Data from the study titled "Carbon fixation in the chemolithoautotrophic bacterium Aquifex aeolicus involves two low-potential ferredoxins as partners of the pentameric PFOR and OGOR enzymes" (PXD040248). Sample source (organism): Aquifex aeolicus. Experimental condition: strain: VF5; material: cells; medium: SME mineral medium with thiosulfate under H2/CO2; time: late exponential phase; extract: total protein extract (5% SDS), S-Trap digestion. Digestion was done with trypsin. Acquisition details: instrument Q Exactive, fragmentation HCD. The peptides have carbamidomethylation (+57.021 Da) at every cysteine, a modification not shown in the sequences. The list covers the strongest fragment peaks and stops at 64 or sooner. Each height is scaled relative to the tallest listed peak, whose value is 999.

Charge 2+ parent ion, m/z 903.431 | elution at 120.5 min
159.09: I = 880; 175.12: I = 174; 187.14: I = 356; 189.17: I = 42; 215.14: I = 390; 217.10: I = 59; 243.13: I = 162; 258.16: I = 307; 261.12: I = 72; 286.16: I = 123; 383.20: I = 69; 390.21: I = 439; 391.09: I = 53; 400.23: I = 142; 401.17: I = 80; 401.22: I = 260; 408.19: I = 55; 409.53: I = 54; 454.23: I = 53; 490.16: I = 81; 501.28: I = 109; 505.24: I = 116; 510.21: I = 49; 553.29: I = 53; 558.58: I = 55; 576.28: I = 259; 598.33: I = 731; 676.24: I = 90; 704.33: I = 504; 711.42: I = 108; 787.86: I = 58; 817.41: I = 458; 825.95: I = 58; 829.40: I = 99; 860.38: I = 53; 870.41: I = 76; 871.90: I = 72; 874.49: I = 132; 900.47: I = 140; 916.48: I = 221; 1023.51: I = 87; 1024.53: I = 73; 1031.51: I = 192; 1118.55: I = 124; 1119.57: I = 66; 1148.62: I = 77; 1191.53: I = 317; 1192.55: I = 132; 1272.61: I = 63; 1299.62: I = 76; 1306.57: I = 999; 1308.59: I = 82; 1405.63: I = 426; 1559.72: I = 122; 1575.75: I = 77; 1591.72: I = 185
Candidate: TIWVDCDVIQADGGTR (0.99)
PTMs: only the fixed ones; Elemental formula: C76H120N22O27S; Monoisotopic mass: 1804.8414 Da; Share of listed intensity explained: 66%; Bond coverage: 12 of 15; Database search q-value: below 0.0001; Protein match: Ribonuclease PH (rph, O67069); Species: Aquifex aeolicus
Peak annotations: {"175.12": "y1", "390.21": "y4", "505.24": "y5", "576.28": "y6", "704.33": "y7", "817.41": "y8", "916.48": "y9", "1031.51": "y10", "1191.53": "y11", "1306.57": "y12", "1405.63": "y13", "1591.72": "y14", "215.14": "b2", "401.22": "b3", "258.16": "y2-H2O", "787.86": "y14-NH3++", "383.20": "b3-H2O", "187.14": "a2", "286.16": "int(WV)", "391.09": "int(DCD)", "490.16": "int(VDCD)", "159.09": "imm(W)"}